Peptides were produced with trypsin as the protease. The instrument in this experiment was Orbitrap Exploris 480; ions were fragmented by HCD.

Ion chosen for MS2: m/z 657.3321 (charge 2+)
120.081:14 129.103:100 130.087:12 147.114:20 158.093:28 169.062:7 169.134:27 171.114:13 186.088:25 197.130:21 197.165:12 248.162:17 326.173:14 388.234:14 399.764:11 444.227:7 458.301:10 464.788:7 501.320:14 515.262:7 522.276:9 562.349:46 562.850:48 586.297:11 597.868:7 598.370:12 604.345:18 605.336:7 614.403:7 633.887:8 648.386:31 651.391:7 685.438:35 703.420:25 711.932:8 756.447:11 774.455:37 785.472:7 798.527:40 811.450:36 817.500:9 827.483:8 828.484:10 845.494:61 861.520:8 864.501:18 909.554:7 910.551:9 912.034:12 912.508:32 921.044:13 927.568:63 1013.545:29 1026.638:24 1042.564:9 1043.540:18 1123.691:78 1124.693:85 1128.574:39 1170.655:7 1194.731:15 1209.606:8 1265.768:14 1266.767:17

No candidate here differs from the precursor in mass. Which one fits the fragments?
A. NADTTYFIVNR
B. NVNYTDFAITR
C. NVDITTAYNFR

Best fit: A

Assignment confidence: firm, 99%
Peaks accounted for: 120.081 (immonium F), 158.093 (a2), 169.062 (b2-NH3), 186.088 (b2), 388.234 (y3), 501.320 (y4), 648.386 (y5), 811.450 (y6), 1013.545 (y8), 1128.574 (y9)
Apparently also in the isolation window: KIGTFGVAAPVEIARPITK, 3+, precursor 656.73. Ions: 147.114 (y1), 248.162 (y2), 458.301 (y4), 604.345 (b6), 614.403 (y5), 685.438 (y6), 703.420 (b7), 774.455 (b8), 798.527 (y7), 845.494 (b9), 927.568 (y8), 1026.638 (y9), 1123.691 (y10), 1170.655 (b12), 1194.731 (y11), 1265.768 (y12)